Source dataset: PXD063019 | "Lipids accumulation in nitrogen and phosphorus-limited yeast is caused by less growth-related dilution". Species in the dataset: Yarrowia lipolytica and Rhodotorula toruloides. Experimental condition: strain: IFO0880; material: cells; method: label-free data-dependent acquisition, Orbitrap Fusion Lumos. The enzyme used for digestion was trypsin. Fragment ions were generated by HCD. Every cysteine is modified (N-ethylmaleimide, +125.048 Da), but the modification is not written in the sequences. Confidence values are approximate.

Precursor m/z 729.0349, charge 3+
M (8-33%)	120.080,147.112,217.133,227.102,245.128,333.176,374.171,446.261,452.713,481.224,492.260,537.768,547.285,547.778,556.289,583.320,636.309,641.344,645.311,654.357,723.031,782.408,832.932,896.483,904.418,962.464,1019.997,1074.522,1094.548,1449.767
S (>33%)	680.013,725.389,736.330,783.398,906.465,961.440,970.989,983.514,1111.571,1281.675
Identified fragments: [(147.112, "y1 +K"), (333.176, "y3 +AD"), (446.261, "y4 +L"), (583.320, "y5 +H"), (654.357, "y6 +A"), (783.398, "y7 +E"), (896.483, "y8 +L"), (983.514, "y9 +S"), (492.260, "y9 2+"), (1111.571, "y10 +Q"), (556.289, "y10 2+"), (1281.675, "y12 +GL"), (641.344, "y12 2+"), (1449.767, "y14 +PA"), (725.389, "y14 2+"), (782.408, "y15 2+ +N"), (832.932, "y16 2+ +T"), (906.465, "y17 2+ +F"), (970.989, "y18 2+ +E"), (680.013, "y19 3+ +P"), (245.128, "b2 +FP"), (374.171, "b3 +E"), (736.330, "b6 +FTN"), (904.418, "b8 +PA"), (961.440, "b9 +G"), (1074.522, "b10 +L"), (1019.997, "b19 2+"), (1094.548, "y10-NH3"), (547.285, "y10-H2O 2+"), (547.778, "y10-NH3 2+"), (217.133, "a2"), (723.031, "prec-H2O 3+"), (227.102, "int(PE)"), (120.080, "imm F")]
Candidates:
- FPEFTNPAGLQSLEAHLADK: 0.50
- PFEFTNPAGLQSLEAHLADK: 0.45
The order of two neighbouring residues is in doubt.
Observed mass: 2184.083 Da